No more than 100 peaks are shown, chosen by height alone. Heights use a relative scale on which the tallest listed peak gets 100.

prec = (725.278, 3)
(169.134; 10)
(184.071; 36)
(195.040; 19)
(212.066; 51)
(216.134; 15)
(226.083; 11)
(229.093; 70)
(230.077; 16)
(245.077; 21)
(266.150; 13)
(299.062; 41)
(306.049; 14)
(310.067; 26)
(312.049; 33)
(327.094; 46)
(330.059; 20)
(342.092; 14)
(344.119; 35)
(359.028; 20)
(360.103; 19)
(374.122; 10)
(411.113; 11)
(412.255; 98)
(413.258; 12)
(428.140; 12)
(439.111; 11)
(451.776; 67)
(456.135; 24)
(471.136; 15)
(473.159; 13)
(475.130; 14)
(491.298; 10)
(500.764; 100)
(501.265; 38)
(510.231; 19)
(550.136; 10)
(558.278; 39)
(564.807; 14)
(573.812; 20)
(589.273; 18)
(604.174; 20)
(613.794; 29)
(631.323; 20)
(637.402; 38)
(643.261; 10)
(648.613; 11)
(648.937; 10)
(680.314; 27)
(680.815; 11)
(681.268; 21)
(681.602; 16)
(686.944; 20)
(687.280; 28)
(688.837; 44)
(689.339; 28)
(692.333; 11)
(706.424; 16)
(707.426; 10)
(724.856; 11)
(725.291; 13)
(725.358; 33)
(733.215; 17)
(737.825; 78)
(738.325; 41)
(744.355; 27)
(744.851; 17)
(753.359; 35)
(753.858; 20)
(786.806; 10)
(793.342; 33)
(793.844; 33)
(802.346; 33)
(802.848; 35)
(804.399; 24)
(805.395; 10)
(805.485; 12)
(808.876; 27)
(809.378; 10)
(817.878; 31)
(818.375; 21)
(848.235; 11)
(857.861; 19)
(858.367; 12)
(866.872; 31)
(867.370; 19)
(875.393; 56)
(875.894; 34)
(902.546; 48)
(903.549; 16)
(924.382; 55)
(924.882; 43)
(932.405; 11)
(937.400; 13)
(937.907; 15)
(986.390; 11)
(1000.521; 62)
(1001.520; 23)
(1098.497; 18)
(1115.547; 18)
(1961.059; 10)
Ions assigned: {"212.066": "b2-NH3", "216.134": "y2-H3PO4", "229.093": "b2", "230.077": "int. ND", "245.077": "int. DE", "327.094": "b3-NH3", "342.092": "int. EDD-H2O", "344.119": "b3", "360.103": "int. EDD", "374.122": "int. DEE", "412.255": "y4-H3PO4", "413.258": "y4-H3PO4 iso1", "456.135": "b4-NH3", "473.159": "b4", "475.130": "int. DDED", "500.764": "y9-H3PO4 2+", "501.265": "y9-H3PO4 2+ iso1", "510.231": "y4", "558.278": "y10-H3PO4 2+", "589.273": "int. PVS[+79.9663]PK", "637.402": "y6-H3PO4", "680.314": "y12-H3PO4 2+", "680.815": "y12-H3PO4 2+ iso1", "737.825": "y13-H3PO4 2+", "738.325": "y13-H3PO4 2+ iso1", "786.806": "y13 2+", "802.346": "y14-H3PO4 2+", "802.848": "y14-H3PO4 2+ iso1", "804.399": "y7-H3PO4", "805.395": "y7-H3PO4 iso1", "866.872": "y15-H3PO4 2+", "867.370": "y15-H3PO4 2+ iso1", "924.382": "y16-H3PO4 2+", "924.882": "y16-H3PO4 2+ iso1", "1000.521": "y9-H3PO4", "1001.520": "y9-H3PO4 iso1", "1098.497": "y9", "1115.547": "y10-H3PO4"}
Candidate: NNDEEDDEDPVS[+79.9663]PKPVS[+79.9663]K - 0.99
Matched intensity: 49%
Backbone bonds with an ion: 6 of 17
Stretches of unproven order: D6-D9, P10-K14, P15-K18

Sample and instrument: The study's record names Saccharomyces cerevisiae and Homo sapiens. The sample: extract: phosphopeptides (Fe(III)-IMAC enrichment). MS used: Orbitrap Fusion Lumos.